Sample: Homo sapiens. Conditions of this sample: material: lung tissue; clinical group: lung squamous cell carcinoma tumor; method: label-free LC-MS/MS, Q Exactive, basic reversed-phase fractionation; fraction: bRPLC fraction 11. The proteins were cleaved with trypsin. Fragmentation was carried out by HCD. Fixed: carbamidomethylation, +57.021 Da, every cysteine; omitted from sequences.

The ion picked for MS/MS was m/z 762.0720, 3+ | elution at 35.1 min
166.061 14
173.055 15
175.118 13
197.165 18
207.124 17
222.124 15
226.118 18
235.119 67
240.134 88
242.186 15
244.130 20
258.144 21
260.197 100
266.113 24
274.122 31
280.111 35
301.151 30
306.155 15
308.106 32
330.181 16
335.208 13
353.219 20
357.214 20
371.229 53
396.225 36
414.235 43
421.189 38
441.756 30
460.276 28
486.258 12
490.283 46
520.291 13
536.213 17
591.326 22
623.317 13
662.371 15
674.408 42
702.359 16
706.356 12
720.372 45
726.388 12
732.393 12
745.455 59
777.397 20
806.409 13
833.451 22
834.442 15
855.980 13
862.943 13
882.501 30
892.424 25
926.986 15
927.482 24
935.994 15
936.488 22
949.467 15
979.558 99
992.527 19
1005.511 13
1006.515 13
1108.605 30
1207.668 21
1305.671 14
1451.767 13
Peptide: [+43.0058]-EKLCFLDKVEPHATIAEIK - 0.99
Intensity explained: 66%
Protein: Very-long-chain enoyl-CoA reductase (TECR, Q9NZ01)
Location: 15-33
Residues the ladder does not order: F5-K8, T14-I15, A16-E17, I18-K19
Matched peaks: y2+ = 260.20 | y4+ = 460.28 | y6+ = 674.41 | y7+ = 745.46 | y8+ = 882.50 | y8++ = 441.76 | y9+ = 979.56 | y9++ = 490.28 | y10+ = 1108.61 | y11+ = 1207.67 | y15++ = 855.98 | y16++ = 935.99 | y17++ = 992.53 | b1+ = 173.06 | b2+ = 301.15 | b3+ = 414.24 | b10+ = 1305.67 | y2-H2O+ = 242.19 | y3-H2O+ = 371.23 | y16-H2O++ = 926.99 | y16-NH3++ = 927.48 | b3-H2O+ = 396.23 | PH-CO internal = 207.12 | PH internal = 235.12 | DK internal = 244.13 | LC internal = 274.12 | CF-CO internal = 280.11 | PHA internal = 306.16 | CF internal = 308.11 | LDK internal = 357.21 | LCF internal = 421.19 | PHATI internal = 520.29 | PHATIA internal = 591.33 | y16++ M+1 = 936.49